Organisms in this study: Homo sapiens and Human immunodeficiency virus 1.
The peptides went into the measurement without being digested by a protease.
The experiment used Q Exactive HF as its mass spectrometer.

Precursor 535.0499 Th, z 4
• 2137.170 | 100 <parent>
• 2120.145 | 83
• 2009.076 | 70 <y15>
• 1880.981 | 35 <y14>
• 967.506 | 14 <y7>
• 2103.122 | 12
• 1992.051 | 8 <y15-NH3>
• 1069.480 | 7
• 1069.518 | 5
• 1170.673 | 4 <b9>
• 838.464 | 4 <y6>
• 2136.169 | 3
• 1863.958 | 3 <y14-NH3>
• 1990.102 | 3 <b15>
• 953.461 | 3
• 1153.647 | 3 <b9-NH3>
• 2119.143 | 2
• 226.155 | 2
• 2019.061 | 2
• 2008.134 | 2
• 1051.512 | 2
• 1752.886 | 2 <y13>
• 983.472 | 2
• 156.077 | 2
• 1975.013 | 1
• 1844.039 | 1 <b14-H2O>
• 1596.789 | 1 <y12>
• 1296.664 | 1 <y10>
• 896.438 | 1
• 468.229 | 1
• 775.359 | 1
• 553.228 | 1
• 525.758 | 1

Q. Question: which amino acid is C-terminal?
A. That is glutamate (E).

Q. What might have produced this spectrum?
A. KKKRWNSIEERRIHQE 0.99

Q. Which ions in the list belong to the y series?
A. y6, y7, y10, y12, y13, y14 and y15.

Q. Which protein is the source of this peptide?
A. E3 ubiquitin-protein ligase CHIP (STUB1, Q9UNE7, Homo sapiens), residues 143 to 158.

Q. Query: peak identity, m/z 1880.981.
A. m/z 1880.981 corresponds to y14, i.e. the last 14 residues (KRWNSIEERRIHQE), charge 1+.

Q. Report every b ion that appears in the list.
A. b9 and b15.